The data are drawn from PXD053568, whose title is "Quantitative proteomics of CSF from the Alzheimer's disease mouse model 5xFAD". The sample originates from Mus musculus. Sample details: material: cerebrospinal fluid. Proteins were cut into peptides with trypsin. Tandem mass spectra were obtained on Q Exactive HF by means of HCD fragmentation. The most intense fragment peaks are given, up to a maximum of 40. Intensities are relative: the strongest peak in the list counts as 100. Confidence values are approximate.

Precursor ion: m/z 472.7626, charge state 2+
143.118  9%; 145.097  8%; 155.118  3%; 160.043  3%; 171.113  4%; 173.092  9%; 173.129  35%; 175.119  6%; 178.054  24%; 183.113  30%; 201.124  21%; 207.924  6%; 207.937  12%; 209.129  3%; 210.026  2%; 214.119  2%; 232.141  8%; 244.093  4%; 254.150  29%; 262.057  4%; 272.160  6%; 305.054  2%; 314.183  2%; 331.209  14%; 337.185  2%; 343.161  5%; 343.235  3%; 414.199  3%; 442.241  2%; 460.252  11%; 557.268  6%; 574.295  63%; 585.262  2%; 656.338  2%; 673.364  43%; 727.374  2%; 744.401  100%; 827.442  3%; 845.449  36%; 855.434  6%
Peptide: VTAVNEVGR - 99%
PTMs: none
Calculated monoisotopic mass: 943.5087 Da
Error: +2.1 ppm
Bond coverage: 8 of 8
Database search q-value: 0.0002
Protein: Neural cell adhesion molecule L1-like protein (Chl1, P70232)
Organism: Mus musculus
Precursor neutral mass: 943.511 Da
Residues whose order the peaks leave open: none
Peak labels: y7 = 744.401 | y5 = 574.295 | y6 = 673.364 | y8 = 845.449 | a2 = 173.129 | b2-18 = 183.113 | b3-18 = 254.150 | b2 = 201.124 | y3 = 331.209 | y4 = 460.252 | int AV-28 = 143.118 | int TA = 173.092 | int TA-28 = 145.097 | y2 = 232.141 | b3 = 272.160 | y1 = 175.119 | y5-17 = 557.268 | int VNE = 343.161 | int NE = 244.093 | int AV = 171.113 | int AVNE = 414.199 | y8-18 = 827.442 | y7-17 = 727.374 | y6-17 = 656.338 | y4-18 = 442.241 | y3-17 = 314.183 | y6^2 = 337.185 | int VN = 214.119